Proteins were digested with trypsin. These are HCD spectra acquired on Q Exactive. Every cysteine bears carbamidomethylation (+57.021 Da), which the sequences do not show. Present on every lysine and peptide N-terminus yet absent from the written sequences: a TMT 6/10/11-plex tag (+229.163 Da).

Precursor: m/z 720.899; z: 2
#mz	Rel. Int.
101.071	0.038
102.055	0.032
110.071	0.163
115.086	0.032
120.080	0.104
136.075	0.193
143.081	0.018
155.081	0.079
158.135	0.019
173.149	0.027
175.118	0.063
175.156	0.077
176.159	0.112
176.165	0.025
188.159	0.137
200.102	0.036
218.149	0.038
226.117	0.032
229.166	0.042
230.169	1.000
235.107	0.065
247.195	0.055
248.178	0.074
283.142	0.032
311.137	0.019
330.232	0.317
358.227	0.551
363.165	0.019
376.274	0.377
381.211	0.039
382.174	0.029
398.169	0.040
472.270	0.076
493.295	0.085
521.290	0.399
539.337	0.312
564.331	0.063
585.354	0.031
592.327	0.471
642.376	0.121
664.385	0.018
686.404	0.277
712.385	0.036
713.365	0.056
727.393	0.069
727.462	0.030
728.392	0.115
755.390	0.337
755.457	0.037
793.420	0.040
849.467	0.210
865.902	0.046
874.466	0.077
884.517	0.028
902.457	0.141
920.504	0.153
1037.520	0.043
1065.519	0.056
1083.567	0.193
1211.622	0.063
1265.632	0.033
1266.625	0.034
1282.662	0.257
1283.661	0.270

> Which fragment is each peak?
immonium Q 101.071 | immonium F 120.080 | immonium Y 136.075 | tag ion 230.169 | int(YA) 235.107 | int(YF-CO) 283.142 | int(YF) 311.137 | a1 330.232 | b1 358.227 | y1 376.274 | int(AYF) 382.174 | int(YAY) 398.169 | a2 493.295 | b2 521.290 | y2 539.337 | a3 564.331 | b3 592.327 | y3 686.404 | p-NH3++ 712.385 | a4 727.393 | b4 755.390 | y4 849.467 | a5 874.466 | b5 902.457 | y5 920.504 | a6 1037.520 | b6 1065.519 | y6 1083.567

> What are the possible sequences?
  QYAYFYK, probability 99%

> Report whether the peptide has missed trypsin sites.
No missed cleavages.